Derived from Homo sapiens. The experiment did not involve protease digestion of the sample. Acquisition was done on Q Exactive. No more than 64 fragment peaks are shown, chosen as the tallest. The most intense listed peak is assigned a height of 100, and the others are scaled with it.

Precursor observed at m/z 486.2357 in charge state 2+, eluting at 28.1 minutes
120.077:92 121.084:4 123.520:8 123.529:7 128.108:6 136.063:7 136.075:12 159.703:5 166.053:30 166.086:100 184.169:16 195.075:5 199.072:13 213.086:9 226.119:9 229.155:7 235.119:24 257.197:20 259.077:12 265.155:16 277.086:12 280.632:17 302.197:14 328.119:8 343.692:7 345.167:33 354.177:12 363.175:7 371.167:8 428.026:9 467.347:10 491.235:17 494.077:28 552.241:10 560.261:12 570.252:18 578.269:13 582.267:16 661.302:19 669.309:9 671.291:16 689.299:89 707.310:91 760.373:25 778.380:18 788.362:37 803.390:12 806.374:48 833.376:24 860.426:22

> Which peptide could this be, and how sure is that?
1) HPQQSEVF: 0.99

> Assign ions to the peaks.
y1 166.086
internal PQ 226.119
b2 235.119
y2 265.155
b5-H2O(2+) 280.632
b3-H2O 345.167
internal PQQ 354.177
b3 363.175
b4 491.235
b5-H2O 560.261
internal PQQSE 570.252
b5 578.269
b6-H2O 689.299
b6 707.310
a7 778.380
b7-H2O 788.362
b7 806.374